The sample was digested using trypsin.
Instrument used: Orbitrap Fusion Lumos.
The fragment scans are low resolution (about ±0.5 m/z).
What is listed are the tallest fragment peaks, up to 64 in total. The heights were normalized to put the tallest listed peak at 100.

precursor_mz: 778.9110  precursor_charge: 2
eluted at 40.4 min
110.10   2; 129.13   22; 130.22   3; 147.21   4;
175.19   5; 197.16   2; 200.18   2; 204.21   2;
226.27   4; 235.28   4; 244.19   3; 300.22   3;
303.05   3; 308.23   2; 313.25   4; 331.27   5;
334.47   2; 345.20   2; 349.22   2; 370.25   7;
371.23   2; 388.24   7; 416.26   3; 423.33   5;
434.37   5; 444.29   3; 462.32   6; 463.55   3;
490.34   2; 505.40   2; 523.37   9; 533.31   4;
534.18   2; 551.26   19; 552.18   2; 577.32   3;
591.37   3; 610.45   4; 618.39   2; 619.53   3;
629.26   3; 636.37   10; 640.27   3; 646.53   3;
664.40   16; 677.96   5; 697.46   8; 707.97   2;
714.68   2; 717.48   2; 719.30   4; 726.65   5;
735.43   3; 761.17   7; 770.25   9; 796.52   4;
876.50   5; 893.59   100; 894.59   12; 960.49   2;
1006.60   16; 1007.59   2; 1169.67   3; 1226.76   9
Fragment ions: 416.26 -> y3, 610.45 -> y5, 697.46 -> y6, 796.52 -> y7, 893.59 -> y8, 1006.60 -> y9, 1169.67 -> y10, 1226.76 -> y11, 677.96 -> y12++, 735.43 -> y13++, 331.27 -> b3, 388.24 -> b4, 551.26 -> b5, 664.40 -> b6, 876.50 -> y8-NH3, 313.25 -> b3-H2O, 370.25 -> b4-H2O, 533.31 -> b5-H2O, 646.53 -> b6-H2O, 523.37 -> a5, 636.37 -> a6, 770.25 -> precursor-H2O++, 110.10 -> imm. H, 552.18 -> b5 isotope, 894.59 -> y8 isotope, 1007.59 -> y9 isotope
Rank 1: SDKGYIPVSGHLQR (confidence 0.99)
Modified residues: none
Elemental formula: C68H109N21O21
Error: -2.1 ppm
Bond coverage: 10 of 13